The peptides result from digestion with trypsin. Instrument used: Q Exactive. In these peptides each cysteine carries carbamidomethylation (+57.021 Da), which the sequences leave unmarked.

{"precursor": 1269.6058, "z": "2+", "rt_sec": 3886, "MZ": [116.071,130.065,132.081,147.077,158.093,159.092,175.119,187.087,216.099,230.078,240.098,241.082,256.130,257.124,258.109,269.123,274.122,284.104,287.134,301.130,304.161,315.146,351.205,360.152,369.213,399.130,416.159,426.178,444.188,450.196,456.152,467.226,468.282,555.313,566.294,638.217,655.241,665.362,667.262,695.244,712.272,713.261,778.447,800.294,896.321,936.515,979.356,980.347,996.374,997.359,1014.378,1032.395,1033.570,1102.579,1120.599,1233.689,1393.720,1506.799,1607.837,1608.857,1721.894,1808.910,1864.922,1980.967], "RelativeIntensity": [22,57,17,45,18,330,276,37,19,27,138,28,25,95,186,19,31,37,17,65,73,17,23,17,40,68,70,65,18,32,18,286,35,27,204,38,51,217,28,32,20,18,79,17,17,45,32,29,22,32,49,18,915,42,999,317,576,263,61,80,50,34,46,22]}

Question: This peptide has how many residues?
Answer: Residues: 22.

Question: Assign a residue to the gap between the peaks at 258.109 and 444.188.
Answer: The separation is 186.079, consistent with tryptophan (W) at residue mass 186.079.

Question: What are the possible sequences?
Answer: EQWNDGSNTLCISPGTIVVYER, secure

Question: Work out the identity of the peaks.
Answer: y1-NH3 at 158.093 | Imm-W at 159.092 | y1 at 175.119 | int(NT) at 216.099 | int(ND) at 230.078 | b2-H2O at 240.098 | b2-NH3 at 241.082 | int(PGT) at 256.130 | b2 at 258.109 | int(LC) at 274.122 | y2-NH3 at 287.134 | int(WN) at 301.130 | y2 at 304.161 | int(QW) at 315.146 | int(GSNT) at 360.152 | int(PGTI) at 369.213 | int(WND) at 416.159 | b3-H2O at 426.178 | b3 at 444.188 | y3-NH3 at 450.196 | y3 at 467.226 | int(PGTIV) at 468.282 | y4 at 566.294 | b5-H2O at 655.241 | y5 at 665.362 | b6-H2O at 712.272 | y6 at 778.447 | y8 at 936.515 | b9 at 1032.395 | y9 at 1033.570 | y10 at 1120.599 | y11 at 1233.689 | y12 at 1393.720 | y13 at 1506.799 | y14 at 1607.837 | y15 at 1721.894 | y16 at 1808.910 | y18 at 1980.967

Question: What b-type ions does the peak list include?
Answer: b2, b3 and b9.

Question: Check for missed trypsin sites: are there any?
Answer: There are none.

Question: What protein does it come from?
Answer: Arginine deiminase (arcA, A0AA87TEY8, Treponema medium), residues 346 to 367.